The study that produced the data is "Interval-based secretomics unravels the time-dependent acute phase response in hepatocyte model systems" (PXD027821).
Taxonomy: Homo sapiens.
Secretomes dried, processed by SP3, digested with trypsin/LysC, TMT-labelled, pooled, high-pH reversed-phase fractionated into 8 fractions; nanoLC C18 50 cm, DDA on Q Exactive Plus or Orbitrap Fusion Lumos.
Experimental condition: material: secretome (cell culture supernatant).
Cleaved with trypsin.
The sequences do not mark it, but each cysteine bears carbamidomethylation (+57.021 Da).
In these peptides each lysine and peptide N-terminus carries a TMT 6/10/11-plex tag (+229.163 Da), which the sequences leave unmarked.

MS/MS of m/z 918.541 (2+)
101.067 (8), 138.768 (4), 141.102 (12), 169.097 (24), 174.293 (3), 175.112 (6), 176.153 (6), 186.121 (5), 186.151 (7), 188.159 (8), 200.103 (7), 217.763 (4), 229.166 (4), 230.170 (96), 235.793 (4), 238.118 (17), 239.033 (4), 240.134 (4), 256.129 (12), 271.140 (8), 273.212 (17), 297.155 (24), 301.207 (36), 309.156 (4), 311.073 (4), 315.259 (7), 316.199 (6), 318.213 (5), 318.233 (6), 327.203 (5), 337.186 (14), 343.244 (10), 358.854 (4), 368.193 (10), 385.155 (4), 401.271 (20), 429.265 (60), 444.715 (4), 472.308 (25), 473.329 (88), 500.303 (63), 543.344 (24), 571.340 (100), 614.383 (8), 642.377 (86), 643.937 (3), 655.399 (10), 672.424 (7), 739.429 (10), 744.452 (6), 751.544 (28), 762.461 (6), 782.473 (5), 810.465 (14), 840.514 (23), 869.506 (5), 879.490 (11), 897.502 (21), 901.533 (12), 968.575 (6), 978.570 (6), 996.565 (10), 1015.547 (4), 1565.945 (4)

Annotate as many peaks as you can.
473.329 y2, 672.424 y4, 840.514 y6, 301.207 b1, 429.265 b2, 500.303 b3, 571.340 b4, 642.377 b5, 739.429 b6, 810.465 b7, 897.502 b8, 996.565 b9, 655.399 y4-NH3, 879.490 b8-H2O, 273.212 a1, 401.271 a2, 472.308 a3, 543.344 a4, 614.383 a5, 782.473 a7, 869.506 a8, 968.575 a9, 141.102 int AP-CO, 169.097 int AP, 200.103 int QA, 238.118 int PAS-H2O, 240.134 int AAP, 256.129 int PAS, 271.140 int QAA, 297.155 int PAQ, 368.193 int PAQA, 230.170 tag ion

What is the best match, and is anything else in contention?
AQAAAPASVPAQAPK
Probability correct: 99%

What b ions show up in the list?
b1, b2, b3, b4, b5, b6, b7, b8 and b9.

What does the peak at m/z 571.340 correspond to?
The peak at m/z 571.340 belongs to b4, i.e. the first 4 residues (AQAA), charge 1+.